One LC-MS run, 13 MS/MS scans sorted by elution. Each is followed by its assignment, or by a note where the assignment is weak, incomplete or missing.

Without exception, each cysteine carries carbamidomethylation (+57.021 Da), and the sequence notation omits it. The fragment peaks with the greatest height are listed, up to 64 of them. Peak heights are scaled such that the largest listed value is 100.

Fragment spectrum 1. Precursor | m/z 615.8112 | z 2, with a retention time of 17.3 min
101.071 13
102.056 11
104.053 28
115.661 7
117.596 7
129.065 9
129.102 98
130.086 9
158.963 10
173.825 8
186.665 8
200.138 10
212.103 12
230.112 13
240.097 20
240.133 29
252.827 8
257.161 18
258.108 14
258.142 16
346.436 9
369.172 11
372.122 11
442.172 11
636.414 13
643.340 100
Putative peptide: QEMAKPAAEQK
Certainty: 0.60
Peak assignments:
101.071 13 a1
102.056 11 E immonium
104.053 28 M immonium
115.661 7 n/a
117.596 7 n/a
129.065 9 n/a
129.102 98 y1-H2O
130.086 9 y1-NH3
158.963 10 n/a
173.825 8 n/a
186.665 8 n/a
200.138 10 AK internal
212.103 12 n/a
230.112 13 a2
240.097 20 b2-H2O
240.133 29 PAA internal
252.827 8 n/a
257.161 18 y2-H2O
258.108 14 b2
258.142 16 y2-NH3
346.436 9 n/a
369.172 11 n/a
372.122 11 b3-NH3
442.172 11 b4-H2O
636.414 13 n/a
643.340 100 y6

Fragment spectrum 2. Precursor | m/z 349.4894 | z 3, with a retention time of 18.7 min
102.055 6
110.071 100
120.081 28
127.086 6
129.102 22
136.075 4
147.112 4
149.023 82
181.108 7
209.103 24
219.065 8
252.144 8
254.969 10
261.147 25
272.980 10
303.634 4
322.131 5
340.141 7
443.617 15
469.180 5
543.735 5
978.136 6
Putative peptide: HAMEFHM(+15.99)K
Certainty: 0.90
Runners-up: HAM(+15.99)EFHMK (confidence 0.10)
The doubt is over which residue is modified.
Error: -0.9 ppm | Bonds covered: 4 of 7 | Protein match: Aldehyde oxidase/xanthine dehydrogenase a/b hammerhead domain-containing protein (HMPREF9195_01260, A0AA87TGM8)
Peak assignments under the best match:
102.055 6 E immonium
110.071 100 H immonium
120.081 28 F immonium
127.086 6 n/a
129.102 22 y1-H2O
136.075 4 n/a
147.112 4 y1
149.023 82 n/a
181.108 7 a2
209.103 24 b2
219.065 8 n/a
252.144 8 n/a
254.969 10 n/a
261.147 25 n/a
272.980 10 n/a
303.634 4 n/a
322.131 5 b3-H2O
340.141 7 b3
443.617 15 n/a
469.180 5 b4
543.735 5 n/a
978.136 6 n/a

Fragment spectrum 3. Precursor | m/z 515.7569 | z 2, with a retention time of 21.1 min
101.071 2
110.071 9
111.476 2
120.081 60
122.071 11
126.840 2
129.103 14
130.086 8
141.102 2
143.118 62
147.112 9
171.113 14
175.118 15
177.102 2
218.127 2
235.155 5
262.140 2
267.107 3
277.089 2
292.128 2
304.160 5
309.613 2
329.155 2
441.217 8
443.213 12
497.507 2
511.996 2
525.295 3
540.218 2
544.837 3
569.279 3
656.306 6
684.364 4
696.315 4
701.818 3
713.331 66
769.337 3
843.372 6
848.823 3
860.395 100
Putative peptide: AVFGSQHER
Certainty: 0.99
Error: +0.1 ppm | Bonds covered: 7 of 8 | Protein match: Protein translocase subunit SecA (secA, A0AA87NRB2)
Peak assignments:
101.071 2 Q immonium
110.071 9 H immonium
111.476 2 n/a
120.081 60 F immonium
122.071 11 n/a
126.840 2 n/a
129.103 14 n/a
130.086 8 n/a
141.102 2 n/a
143.118 62 a2
147.112 9 n/a
171.113 14 b2
175.118 15 y1
177.102 2 n/a
218.127 2 n/a
235.155 5 n/a
262.140 2 n/a
267.107 3 HE internal
277.089 2 n/a
292.128 2 FGS internal
304.160 5 y2
309.613 2 n/a
329.155 2 n/a
441.217 8 y3
443.213 12 n/a
497.507 2 n/a
511.996 2 n/a
525.295 3 n/a
540.218 2 n/a
544.837 3 n/a
569.279 3 y4
656.306 6 y5
684.364 4 n/a
696.315 4 y6-NH3
701.818 3 n/a
713.331 66 y6
769.337 3 n/a
843.372 6 y7-NH3
848.823 3 n/a
860.395 100 y7

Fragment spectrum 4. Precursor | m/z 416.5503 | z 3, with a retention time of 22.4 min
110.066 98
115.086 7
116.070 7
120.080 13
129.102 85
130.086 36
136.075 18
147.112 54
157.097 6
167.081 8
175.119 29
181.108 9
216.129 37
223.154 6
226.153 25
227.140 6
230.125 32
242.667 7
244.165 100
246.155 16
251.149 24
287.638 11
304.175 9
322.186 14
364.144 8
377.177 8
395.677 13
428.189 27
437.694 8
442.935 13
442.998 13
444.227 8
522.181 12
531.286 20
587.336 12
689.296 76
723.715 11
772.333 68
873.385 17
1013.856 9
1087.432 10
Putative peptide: HLAHDDTTIPK
Certainty: 0.99
Error: -1.2 ppm | Bonds covered: 8 of 10 | Protein match: Uncharacterized protein (HMPREF9195_01606, A0AA87TEL7)
Peak assignments:
110.066 98 n/a
115.086 7 n/a
116.070 7 n/a
120.080 13 n/a
129.102 85 y1-H2O
130.086 36 y1-NH3
136.075 18 n/a
147.112 54 y1
157.097 6 n/a
167.081 8 n/a
175.119 29 n/a
181.108 9 n/a
216.129 37 n/a
223.154 6 a2
226.153 25 y2-H2O
227.140 6 y2-NH3
230.125 32 b4++
242.667 7 n/a
244.165 100 y2
246.155 16 n/a
251.149 24 b2
287.638 11 b5++
304.175 9 b3-H2O
322.186 14 b3
364.144 8 n/a
377.177 8 n/a
395.677 13 b7++
428.189 27 n/a
437.694 8 n/a
442.935 13 n/a
442.998 13 n/a
444.227 8 n/a
522.181 12 n/a
531.286 20 n/a
587.336 12 n/a
689.296 76 b6
723.715 11 n/a
772.333 68 b7-H2O
873.385 17 b8-H2O
1013.856 9 n/a
1087.432 10 n/a

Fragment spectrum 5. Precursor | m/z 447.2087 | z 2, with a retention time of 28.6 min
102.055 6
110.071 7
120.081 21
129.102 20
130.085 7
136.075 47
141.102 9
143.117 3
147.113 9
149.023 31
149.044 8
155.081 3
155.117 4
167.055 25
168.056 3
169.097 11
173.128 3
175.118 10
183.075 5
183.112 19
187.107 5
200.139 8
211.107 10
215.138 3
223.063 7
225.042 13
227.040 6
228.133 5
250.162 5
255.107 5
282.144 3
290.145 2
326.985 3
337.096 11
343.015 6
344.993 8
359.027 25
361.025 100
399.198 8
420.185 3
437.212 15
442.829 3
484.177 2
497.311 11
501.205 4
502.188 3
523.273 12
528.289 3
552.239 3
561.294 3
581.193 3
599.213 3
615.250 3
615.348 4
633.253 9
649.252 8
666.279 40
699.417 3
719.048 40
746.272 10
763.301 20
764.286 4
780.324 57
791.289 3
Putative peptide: LNNDRDF
Certainty: 0.98
Error: -1.2 ppm | Bonds covered: 4 of 6
Peak assignments:
102.055 6 n/a
110.071 7 n/a
120.081 21 F immonium
129.102 20 n/a
130.085 7 n/a
136.075 47 n/a
141.102 9 n/a
143.117 3 n/a
147.113 9 n/a
149.023 31 n/a
149.044 8 n/a
155.081 3 n/a
155.117 4 n/a
167.055 25 n/a
168.056 3 n/a
169.097 11 n/a
173.128 3 n/a
175.118 10 n/a
183.075 5 n/a
183.112 19 n/a
187.107 5 n/a
200.139 8 a2
211.107 10 b2-NH3
215.138 3 n/a
223.063 7 n/a
225.042 13 n/a
227.040 6 n/a
228.133 5 b2
250.162 5 n/a
255.107 5 n/a
282.144 3 n/a
290.145 2 n/a
326.985 3 n/a
337.096 11 n/a
343.015 6 n/a
344.993 8 n/a
359.027 25 n/a
361.025 100 n/a
399.198 8 n/a
420.185 3 y3-NH3
437.212 15 y3
442.829 3 n/a
484.177 2 n/a
497.311 11 n/a
501.205 4 NDRD internal
502.188 3 n/a
523.273 12 n/a
528.289 3 n/a
552.239 3 y4
561.294 3 n/a
581.193 3 n/a
599.213 3 n/a
615.250 3 n/a
615.348 4 n/a
633.253 9 n/a
649.252 8 y5-NH3
666.279 40 y5
699.417 3 n/a
719.048 40 n/a
746.272 10 n/a
763.301 20 y6-NH3
764.286 4 n/a
780.324 57 y6
791.289 3 n/a

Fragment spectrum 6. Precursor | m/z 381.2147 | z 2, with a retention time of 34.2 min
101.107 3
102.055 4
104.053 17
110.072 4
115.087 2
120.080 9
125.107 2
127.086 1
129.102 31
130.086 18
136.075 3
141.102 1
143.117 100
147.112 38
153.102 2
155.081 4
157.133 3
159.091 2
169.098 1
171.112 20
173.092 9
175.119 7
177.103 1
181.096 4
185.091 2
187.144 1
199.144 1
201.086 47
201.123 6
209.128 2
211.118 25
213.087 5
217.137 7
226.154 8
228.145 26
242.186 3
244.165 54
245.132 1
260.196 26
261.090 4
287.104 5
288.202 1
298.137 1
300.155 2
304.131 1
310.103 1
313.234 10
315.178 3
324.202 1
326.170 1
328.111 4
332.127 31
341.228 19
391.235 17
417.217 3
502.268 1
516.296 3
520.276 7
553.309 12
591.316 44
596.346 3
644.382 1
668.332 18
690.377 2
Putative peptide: AVAEMLK
Certainty: 0.99
Error: -0.6 ppm | Bonds covered: 6 of 6 | Protein match: Orotidine 5'-phosphate decarboxylase (pyrF, A0AA87NRT9)
Peak assignments:
101.107 3 K immonium
102.055 4 E immonium
104.053 17 M immonium
110.072 4 n/a
115.087 2 n/a
120.080 9 n/a
125.107 2 n/a
127.086 1 n/a
129.102 31 y1-H2O
130.086 18 y1-NH3
136.075 3 n/a
141.102 1 n/a
143.117 100 a2
147.112 38 y1
153.102 2 b2-H2O
155.081 4 n/a
157.133 3 n/a
159.091 2 n/a
169.098 1 n/a
171.112 20 b2
173.092 9 AE-CO internal
175.119 7 n/a
177.103 1 n/a
181.096 4 n/a
185.091 2 n/a
187.144 1 n/a
199.144 1 n/a
201.086 47 AE internal
201.123 6 n/a
209.128 2 n/a
211.118 25 n/a
213.087 5 n/a
217.137 7 ML-CO internal
226.154 8 n/a
228.145 26 n/a
242.186 3 y2-H2O
244.165 54 n/a
245.132 1 ML internal
260.196 26 y2
261.090 4 EM internal
287.104 5 n/a
288.202 1 n/a
298.137 1 n/a
300.155 2 VAE internal
304.131 1 n/a
310.103 1 n/a
313.234 10 n/a
315.178 3 n/a
324.202 1 n/a
326.170 1 n/a
328.111 4 n/a
332.127 31 AEM internal
341.228 19 n/a
391.235 17 y3
417.217 3 n/a
502.268 1 y4-H2O
516.296 3 n/a
520.276 7 y4
553.309 12 n/a
591.316 44 y5
596.346 3 n/a
644.382 1 n/a
668.332 18 n/a
690.377 2 y6

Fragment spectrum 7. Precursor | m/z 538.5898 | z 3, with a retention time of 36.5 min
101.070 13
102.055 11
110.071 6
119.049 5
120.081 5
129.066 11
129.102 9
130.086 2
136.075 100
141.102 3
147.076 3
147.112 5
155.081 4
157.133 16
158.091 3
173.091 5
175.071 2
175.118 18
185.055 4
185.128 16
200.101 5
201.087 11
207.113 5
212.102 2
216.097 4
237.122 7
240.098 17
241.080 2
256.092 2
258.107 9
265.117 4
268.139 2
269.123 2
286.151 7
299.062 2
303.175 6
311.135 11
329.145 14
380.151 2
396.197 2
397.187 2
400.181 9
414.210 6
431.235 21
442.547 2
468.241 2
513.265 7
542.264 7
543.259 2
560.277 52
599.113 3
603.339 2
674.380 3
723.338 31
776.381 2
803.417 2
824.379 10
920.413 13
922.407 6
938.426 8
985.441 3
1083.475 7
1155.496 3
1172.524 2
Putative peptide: IAEQAYNTYEQQR
Certainty: 0.99
Error: -0.4 ppm | Bonds covered: 10 of 12 | Protein match: Band 7 domain-containing protein (HMPREF9195_01423, A0AA87NLM6)
Peak assignments:
101.070 13 Q immonium
102.055 11 E immonium
110.071 6 n/a
119.049 5 n/a
120.081 5 n/a
129.066 11 n/a
129.102 9 n/a
130.086 2 n/a
136.075 100 Y immonium
141.102 3 n/a
147.076 3 n/a
147.112 5 n/a
155.081 4 n/a
157.133 16 a2
158.091 3 y1-NH3
173.091 5 AE-CO internal
175.071 2 n/a
175.118 18 y1
185.055 4 n/a
185.128 16 b2
200.101 5 QA internal
201.087 11 AE internal
207.113 5 n/a
212.102 2 n/a
216.097 4 NT internal
237.122 7 TY-CO internal
240.098 17 EQ-H2O internal
241.080 2 n/a
256.092 2 n/a
258.107 9 EQ internal
265.117 4 TY internal
268.139 2 n/a
269.123 2 n/a
286.151 7 y2-NH3
299.062 2 n/a
303.175 6 y2
311.135 11 AEQ-H2O internal
329.145 14 AEQ internal
380.151 2 n/a
396.197 2 n/a
397.187 2 n/a
400.181 9 AEQA internal
414.210 6 y3-NH3
431.235 21 y3
442.547 2 n/a
468.241 2 n/a
513.265 7 b5
542.264 7 y4-H2O
543.259 2 n/a
560.277 52 y4
599.113 3 n/a
603.339 2 n/a
674.380 3 n/a
723.338 31 y5
776.381 2 n/a
803.417 2 n/a
824.379 10 y6
920.413 13 y7-H2O
922.407 6 n/a
938.426 8 y7
985.441 3 n/a
1083.475 7 y8-H2O
1155.496 3 y9-NH3
1172.524 2 y9

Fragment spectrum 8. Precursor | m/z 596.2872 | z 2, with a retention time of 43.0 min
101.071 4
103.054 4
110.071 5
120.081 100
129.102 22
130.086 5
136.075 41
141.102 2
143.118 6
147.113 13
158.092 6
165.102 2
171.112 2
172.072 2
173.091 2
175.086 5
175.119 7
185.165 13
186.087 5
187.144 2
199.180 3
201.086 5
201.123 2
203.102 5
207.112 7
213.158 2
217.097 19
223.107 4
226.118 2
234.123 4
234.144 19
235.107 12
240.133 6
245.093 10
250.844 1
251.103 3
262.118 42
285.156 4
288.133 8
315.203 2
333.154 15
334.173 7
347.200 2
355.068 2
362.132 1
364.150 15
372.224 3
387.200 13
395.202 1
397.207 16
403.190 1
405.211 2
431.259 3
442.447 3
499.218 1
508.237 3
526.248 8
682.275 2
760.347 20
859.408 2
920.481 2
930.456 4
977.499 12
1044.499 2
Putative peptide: FNAVYAEYSK
Certainty: 0.99
Error: -0.8 ppm | Bonds covered: 8 of 9 | Protein match: Protein HflK (HMPREF9195_02293, A0AA87TE12)
Peak assignments:
101.071 4 n/a
103.054 4 n/a
110.071 5 n/a
120.081 100 F immonium
129.102 22 y1-H2O
130.086 5 y1-NH3
136.075 41 Y immonium
141.102 2 n/a
143.118 6 AV-CO internal
147.113 13 y1
158.092 6 NA-CO internal
165.102 2 n/a
171.112 2 AV internal
172.072 2 n/a
173.091 2 AE-CO internal
175.086 5 n/a
175.119 7 n/a
185.165 13 n/a
186.087 5 NA internal
187.144 2 n/a
199.180 3 n/a
201.086 5 AE internal
201.123 2 n/a
203.102 5 n/a
207.112 7 YA-CO internal
213.158 2 n/a
217.097 19 n/a
223.107 4 YS-CO internal
226.118 2 n/a
234.123 4 a2
234.144 19 y2
235.107 12 YA internal
240.133 6 n/a
245.093 10 b2-NH3
250.844 1 n/a
251.103 3 YS internal
262.118 42 b2
285.156 4 NAV internal
288.133 8 n/a
315.203 2 n/a
333.154 15 b3
334.173 7 AVY internal
347.200 2 n/a
355.068 2 n/a
362.132 1 n/a
364.150 15 YAE internal
372.224 3 n/a
387.200 13 n/a
395.202 1 n/a
397.207 16 y3
403.190 1 n/a
405.211 2 AVYA internal
431.259 3 n/a
442.447 3 n/a
499.218 1 n/a
508.237 3 y4-H2O
526.248 8 y4
682.275 2 n/a
760.347 20 y6
859.408 2 y7
920.481 2 n/a
930.456 4 y8
977.499 12 n/a
1044.499 2 y9

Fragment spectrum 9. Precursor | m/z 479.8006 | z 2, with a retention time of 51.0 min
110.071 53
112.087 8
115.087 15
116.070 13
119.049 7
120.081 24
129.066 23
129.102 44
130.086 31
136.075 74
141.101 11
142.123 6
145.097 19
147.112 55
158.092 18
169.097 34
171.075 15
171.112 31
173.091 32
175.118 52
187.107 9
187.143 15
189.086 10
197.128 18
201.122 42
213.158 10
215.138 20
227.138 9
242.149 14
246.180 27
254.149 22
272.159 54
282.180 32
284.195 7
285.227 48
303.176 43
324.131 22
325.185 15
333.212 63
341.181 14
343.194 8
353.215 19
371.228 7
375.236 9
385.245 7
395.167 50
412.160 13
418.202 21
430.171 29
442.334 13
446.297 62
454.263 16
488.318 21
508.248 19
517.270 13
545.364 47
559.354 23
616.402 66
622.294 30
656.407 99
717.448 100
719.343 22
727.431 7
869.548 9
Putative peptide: AGLTAVLSVK
Certainty: 0.95
Error: +0.8 ppm | Bonds covered: 8 of 9 | Protein match: DNA gyrase subunit B (gyrB, A0AA87NLT6)
Peak assignments:
110.071 53 n/a
112.087 8 n/a
115.087 15 n/a
116.070 13 n/a
119.049 7 n/a
120.081 24 n/a
129.066 23 b2
129.102 44 y1-H2O
130.086 31 y1-NH3
136.075 74 n/a
141.101 11 n/a
142.123 6 n/a
145.097 19 n/a
147.112 55 y1
158.092 18 n/a
169.097 34 n/a
171.075 15 n/a
171.112 31 n/a
173.091 32 n/a
175.118 52 n/a
187.107 9 n/a
187.143 15 n/a
189.086 10 n/a
197.128 18 n/a
201.122 42 n/a
213.158 10 n/a
215.138 20 n/a
227.138 9 n/a
242.149 14 b3
246.180 27 y2
254.149 22 GLT-H2O internal
272.159 54 GLT internal
282.180 32 n/a
284.195 7 AVL internal
285.227 48 n/a
303.176 43 n/a
324.131 22 n/a
325.185 15 b4-H2O
333.212 63 y3
341.181 14 n/a
343.194 8 b4
353.215 19 n/a
371.228 7 AVLS internal
375.236 9 n/a
385.245 7 LTAV internal
395.167 50 n/a
412.160 13 n/a
418.202 21 n/a
430.171 29 n/a
442.334 13 n/a
446.297 62 y4
454.263 16 n/a
488.318 21 n/a
508.248 19 n/a
517.270 13 n/a
545.364 47 y5
559.354 23 n/a
616.402 66 y6
622.294 30 n/a
656.407 99 n/a
717.448 100 y7
719.343 22 n/a
727.431 7 n/a
869.548 9 y9-H2O
Further peaks fit a co-eluting peptide: STLPAILSR [z=2] - y1 175.118, b2 189.086, y3 375.236, y4 488.318, y5 559.354, y6 656.407

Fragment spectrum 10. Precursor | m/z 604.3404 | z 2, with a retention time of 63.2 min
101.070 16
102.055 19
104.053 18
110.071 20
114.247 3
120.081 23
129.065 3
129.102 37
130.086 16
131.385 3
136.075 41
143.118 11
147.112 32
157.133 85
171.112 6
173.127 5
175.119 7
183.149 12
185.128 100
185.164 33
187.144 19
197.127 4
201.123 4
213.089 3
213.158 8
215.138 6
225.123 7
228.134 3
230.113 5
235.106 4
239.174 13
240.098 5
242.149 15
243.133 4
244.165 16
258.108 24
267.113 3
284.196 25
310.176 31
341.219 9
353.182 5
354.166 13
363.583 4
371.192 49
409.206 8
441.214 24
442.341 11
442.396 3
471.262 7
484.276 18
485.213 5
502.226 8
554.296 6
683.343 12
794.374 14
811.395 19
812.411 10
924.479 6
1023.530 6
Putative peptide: LAVIQELMYK
Certainty: 0.99
Error: -1.6 ppm | Bonds covered: 8 of 9 | Protein match: Uncharacterized protein (HMPREF9195_01738, A0AA87TEA9)
Peak assignments:
101.070 16 Q immonium
102.055 19 E immonium
104.053 18 M immonium
110.071 20 n/a
114.247 3 n/a
120.081 23 n/a
129.065 3 n/a
129.102 37 y1-H2O
130.086 16 y1-NH3
131.385 3 n/a
136.075 41 Y immonium
143.118 11 AV-CO internal
147.112 32 y1
157.133 85 a2
171.112 6 AV internal
173.127 5 n/a
175.119 7 n/a
183.149 12 n/a
185.128 100 b2
185.164 33 VI-CO internal
187.144 19 n/a
197.127 4 n/a
201.123 4 n/a
213.089 3 n/a
213.158 8 VI internal
215.138 6 EL-CO internal
225.123 7 EL-H2O internal
228.134 3 n/a
230.113 5 QE-CO internal
235.106 4 n/a
239.174 13 n/a
240.098 5 QE-H2O internal
242.149 15 IQ internal
243.133 4 EL internal
244.165 16 n/a
258.108 24 QE internal
267.113 3 n/a
284.196 25 b3
310.176 31 y2
341.219 9 VIQ internal
353.182 5 IQE-H2O internal
354.166 13 n/a
363.583 4 n/a
371.192 49 IQE internal
409.206 8 n/a
441.214 24 y3
442.341 11 n/a
442.396 3 n/a
471.262 7 n/a
484.276 18 IQEL internal
485.213 5 n/a
502.226 8 n/a
554.296 6 y4
683.343 12 y5
794.374 14 y6-NH3
811.395 19 y6
812.411 10 n/a
924.479 6 y7
1023.530 6 n/a

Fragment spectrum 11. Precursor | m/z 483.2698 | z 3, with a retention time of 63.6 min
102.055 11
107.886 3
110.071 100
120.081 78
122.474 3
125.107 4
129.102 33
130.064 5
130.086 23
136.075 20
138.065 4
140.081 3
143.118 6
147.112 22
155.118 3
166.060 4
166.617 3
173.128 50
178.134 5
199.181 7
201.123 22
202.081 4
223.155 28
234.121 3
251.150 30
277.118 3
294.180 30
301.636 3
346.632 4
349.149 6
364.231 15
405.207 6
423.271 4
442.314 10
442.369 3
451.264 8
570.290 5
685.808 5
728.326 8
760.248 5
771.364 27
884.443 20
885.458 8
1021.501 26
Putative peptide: LSLLHISNFEFK
Certainty: 0.99
Error: +0.3 ppm | Bonds covered: 7 of 11 | Protein match: Helicase HerA-like C-terminal domain-containing protein (HMPREF9195_00326, A0AA87NRK9)
Peak assignments:
102.055 11 E immonium
107.886 3 n/a
110.071 100 H immonium
120.081 78 F immonium
122.474 3 n/a
125.107 4 n/a
129.102 33 y1-H2O
130.064 5 n/a
130.086 23 y1-NH3
136.075 20 n/a
138.065 4 n/a
140.081 3 n/a
143.118 6 n/a
147.112 22 y1
155.118 3 n/a
166.060 4 n/a
166.617 3 n/a
173.128 50 a2
178.134 5 n/a
199.181 7 n/a
201.123 22 b2
202.081 4 SN internal
223.155 28 LH-CO internal
234.121 3 n/a
251.150 30 LH internal
277.118 3 FE internal
294.180 30 y2
301.636 3 n/a
346.632 4 n/a
349.149 6 SNF internal
364.231 15 LLH internal
405.207 6 n/a
423.271 4 n/a
442.314 10 n/a
442.369 3 n/a
451.264 8 SLLH internal
570.290 5 y4
685.808 5 n/a
728.326 8 n/a
760.248 5 n/a
771.364 27 y6
884.443 20 y7
885.458 8 n/a
1021.501 26 y8

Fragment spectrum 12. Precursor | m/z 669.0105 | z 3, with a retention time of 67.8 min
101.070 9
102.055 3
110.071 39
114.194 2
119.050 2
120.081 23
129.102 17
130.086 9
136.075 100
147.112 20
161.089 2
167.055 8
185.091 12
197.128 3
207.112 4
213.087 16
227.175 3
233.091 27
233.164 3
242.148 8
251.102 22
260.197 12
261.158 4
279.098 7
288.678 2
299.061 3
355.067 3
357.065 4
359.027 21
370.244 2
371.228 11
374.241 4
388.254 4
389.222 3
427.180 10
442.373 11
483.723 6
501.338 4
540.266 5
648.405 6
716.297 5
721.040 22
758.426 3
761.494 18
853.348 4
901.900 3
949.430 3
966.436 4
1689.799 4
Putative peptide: YDPDNGFANHIIFIQLK
Certainty: 0.90
Error: -0.4 ppm | Bonds covered: 7 of 16 | Protein match: Uncharacterized protein (HMPREF9195_01624, A0AA87NLG9)
Peak assignments:
101.070 9 Q immonium
102.055 3 n/a
110.071 39 H immonium
114.194 2 n/a
119.050 2 n/a
120.081 23 F immonium
129.102 17 y1-H2O
130.086 9 y1-NH3
136.075 100 Y immonium
147.112 20 y1
161.089 2 n/a
167.055 8 n/a
185.091 12 DP-CO internal
197.128 3 n/a
207.112 4 n/a
213.087 16 DP internal
227.175 3 II internal
233.091 27 n/a
233.164 3 IF-CO internal
242.148 8 IQ internal
251.102 22 a2
260.197 12 y2
261.158 4 IF internal
279.098 7 b2
288.678 2 n/a
299.061 3 n/a
355.067 3 n/a
357.065 4 n/a
359.027 21 n/a
370.244 2 y3-H2O
371.228 11 y3-NH3
374.241 4 IIF internal
388.254 4 y3
389.222 3 n/a
427.180 10 n/a
442.373 11 n/a
483.723 6 n/a
501.338 4 y4
540.266 5 n/a
648.405 6 y5
716.297 5 n/a
721.040 22 n/a
758.426 3 n/a
761.494 18 y6
853.348 4 n/a
901.900 3 n/a
949.430 3 n/a
966.436 4 n/a
1689.799 4 n/a

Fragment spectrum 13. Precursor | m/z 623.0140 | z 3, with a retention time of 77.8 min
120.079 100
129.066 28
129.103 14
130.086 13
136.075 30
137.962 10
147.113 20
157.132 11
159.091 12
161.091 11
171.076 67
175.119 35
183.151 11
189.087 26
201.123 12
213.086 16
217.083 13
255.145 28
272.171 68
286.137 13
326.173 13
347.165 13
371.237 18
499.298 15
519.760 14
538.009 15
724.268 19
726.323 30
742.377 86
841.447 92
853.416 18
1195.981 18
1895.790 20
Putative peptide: TSIVEGLAAAIVNEQVPR
Certainty: 0.90
Error: -0.5 ppm | Bonds covered: 7 of 17 | Protein match: Clp R domain-containing protein (HMPREF9195_01951, A0AA87TEI1)
Peak assignments:
120.079 100 n/a
129.066 28 n/a
129.103 14 n/a
130.086 13 n/a
136.075 30 n/a
137.962 10 n/a
147.113 20 n/a
157.132 11 n/a
159.091 12 n/a
161.091 11 a2
171.076 67 b2-H2O
175.119 35 y1
183.151 11 n/a
189.087 26 b2
201.123 12 SI internal
213.086 16 n/a
217.083 13 n/a
255.145 28 y2-NH3
272.171 68 y2
286.137 13 VEG internal
326.173 13 n/a
347.165 13 n/a
371.237 18 y3
499.298 15 y4
519.760 14 n/a
538.009 15 n/a
724.268 19 n/a
726.323 30 n/a
742.377 86 y6
841.447 92 y7
853.416 18 n/a
1195.981 18 n/a
1895.790 20 n/a

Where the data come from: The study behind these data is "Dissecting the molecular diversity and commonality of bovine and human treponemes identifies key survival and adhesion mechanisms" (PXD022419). Recorded for this sample: material: cell pellet. Digestion protease: trypsin. Note that the instrument was Q Exactive.